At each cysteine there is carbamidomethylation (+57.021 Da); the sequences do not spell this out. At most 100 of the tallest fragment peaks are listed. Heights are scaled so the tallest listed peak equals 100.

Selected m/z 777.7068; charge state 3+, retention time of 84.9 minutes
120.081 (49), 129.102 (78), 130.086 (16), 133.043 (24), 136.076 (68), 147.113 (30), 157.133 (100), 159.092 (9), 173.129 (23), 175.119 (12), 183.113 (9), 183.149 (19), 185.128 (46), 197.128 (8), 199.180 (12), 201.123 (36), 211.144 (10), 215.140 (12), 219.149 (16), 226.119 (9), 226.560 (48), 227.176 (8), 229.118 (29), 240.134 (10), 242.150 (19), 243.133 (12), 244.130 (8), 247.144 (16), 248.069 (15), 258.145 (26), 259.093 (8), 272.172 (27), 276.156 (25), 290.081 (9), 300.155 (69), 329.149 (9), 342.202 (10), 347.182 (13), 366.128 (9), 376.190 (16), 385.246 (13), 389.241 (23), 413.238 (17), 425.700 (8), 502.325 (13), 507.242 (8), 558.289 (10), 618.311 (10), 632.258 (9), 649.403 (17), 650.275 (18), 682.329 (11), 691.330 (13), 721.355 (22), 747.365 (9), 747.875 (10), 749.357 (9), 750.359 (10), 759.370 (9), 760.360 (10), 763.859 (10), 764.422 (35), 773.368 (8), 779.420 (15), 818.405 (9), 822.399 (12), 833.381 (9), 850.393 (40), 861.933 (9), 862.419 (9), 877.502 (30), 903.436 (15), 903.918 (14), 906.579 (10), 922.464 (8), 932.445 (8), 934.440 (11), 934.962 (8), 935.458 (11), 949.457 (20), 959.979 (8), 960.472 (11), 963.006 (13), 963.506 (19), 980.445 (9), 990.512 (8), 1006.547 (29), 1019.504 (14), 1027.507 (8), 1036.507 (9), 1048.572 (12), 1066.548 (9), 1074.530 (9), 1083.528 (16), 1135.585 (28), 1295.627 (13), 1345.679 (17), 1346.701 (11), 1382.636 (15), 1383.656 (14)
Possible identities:
* SLKDNYEVSCEEIDFLIEK, firm
Explained intensity: 42% | Backbone bonds with an ion: 15 of 18 | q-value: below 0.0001 | Protein match: Galactokinase (Ferpe_0844, H9UBR7) | Protein positions: 275-293 | Protein's organism: Fervidobacterium pennivorans | Observed mass: 2330.099 Da | Termini: one end was not made by the enzyme | Order not fixed by the main ion series: S1-L2, K3-N5
Fragment ions:
- immonium F, 120.08
- y1-H2O, 129.10
- y1-NH3, 130.09
- immonium C(cam), 133.04
- immonium Y, 136.08
- y1, 147.11
- a2, 173.13
- b2-H2O, 183.11
- b2, 201.12
- y2-H2O, 258.15
- y2, 276.16
- internal IDF, 376.19
- y3, 389.24
- b7++, 425.70
- y4, 502.33
- b5, 558.29
- y5, 649.40
- b6, 721.36
- y6, 764.42
- a7, 822.40
- b7-NH3, 833.38
- b7, 850.39
- y7, 877.50
- b8-NH3, 932.45
- b8, 949.46
- y8, 1006.55
- b9, 1036.51
- y9, 1135.59
- y10, 1295.63
- y11, 1382.64

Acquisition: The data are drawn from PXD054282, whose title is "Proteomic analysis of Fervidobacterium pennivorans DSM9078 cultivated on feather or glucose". The sample was prepared from Fervidobacterium pennivorans DSM 9078. Sample conditions: strain: DSM 9078; genome: CP003260. Digestion: trypsin. Instrument of acquisition: Orbitrap Exploris 480.